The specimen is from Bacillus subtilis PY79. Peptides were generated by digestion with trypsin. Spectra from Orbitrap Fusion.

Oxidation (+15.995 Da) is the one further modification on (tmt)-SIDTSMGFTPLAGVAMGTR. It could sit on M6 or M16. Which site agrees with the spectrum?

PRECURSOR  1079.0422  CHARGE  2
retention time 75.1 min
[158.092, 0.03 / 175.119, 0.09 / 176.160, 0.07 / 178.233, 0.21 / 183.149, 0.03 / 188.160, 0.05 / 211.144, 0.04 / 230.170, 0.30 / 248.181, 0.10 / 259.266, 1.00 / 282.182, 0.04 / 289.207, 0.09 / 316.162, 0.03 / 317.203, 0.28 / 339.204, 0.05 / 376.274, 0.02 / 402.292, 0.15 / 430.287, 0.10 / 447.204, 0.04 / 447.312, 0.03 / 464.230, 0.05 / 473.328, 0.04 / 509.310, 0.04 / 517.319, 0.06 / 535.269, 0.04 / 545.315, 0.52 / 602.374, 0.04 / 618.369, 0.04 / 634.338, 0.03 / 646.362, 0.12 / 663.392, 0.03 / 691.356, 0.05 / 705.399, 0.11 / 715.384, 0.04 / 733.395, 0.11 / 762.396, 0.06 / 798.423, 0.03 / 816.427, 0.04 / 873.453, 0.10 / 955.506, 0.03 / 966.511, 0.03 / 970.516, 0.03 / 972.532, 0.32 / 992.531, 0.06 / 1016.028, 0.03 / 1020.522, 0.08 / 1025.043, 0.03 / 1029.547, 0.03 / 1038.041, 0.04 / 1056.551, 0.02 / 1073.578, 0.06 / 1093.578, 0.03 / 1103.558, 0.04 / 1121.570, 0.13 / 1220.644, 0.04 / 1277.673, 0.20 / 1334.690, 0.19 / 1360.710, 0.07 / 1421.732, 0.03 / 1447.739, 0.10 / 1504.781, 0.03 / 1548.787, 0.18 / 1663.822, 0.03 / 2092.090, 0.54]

Assigned site M6: (tmt)-SIDTSM(ox)GFTPLAGVAMGTR. Compatible with y10 at 972.532, y11 at 1073.578 and y13 at 1277.673: M6. Not compatible: M16.

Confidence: 0.90
Peak identities: 175.12 y1 | 464.23 y4 | 535.27 y5 | 634.34 y6 | 691.36 y7 | 762.40 y8 | 972.53 y10 | 1073.58 y11 | 1220.64 y12 | 1277.67 y13 | 317.20 b1 | 430.29 b2 | 545.32 b3 | 646.36 b4 | 733.40 b5 | 158.09 y1-NH3 | 316.16 y3-NH3 | 447.20 y4-NH3 | 955.51 y10-NH3 | 1056.55 y11-NH3 | 1360.71 y14-CH4SO | 1447.74 y15-CH4SO | 1548.79 y16-CH4SO | 1663.82 y17-CH4SO | 715.38 b5-H2O | 816.43 b6-CH4SO | 873.45 b7-CH4SO | 1020.52 b8-CH4SO | 1121.57 b9-CH4SO | 289.21 a1 | 402.29 a2 | 517.32 a3 | 618.37 a4 | 705.40 a5 | 282.18 int. PLA | 339.20 int. PLAG | 509.31 int. PLAGVA | 230.17 tag ion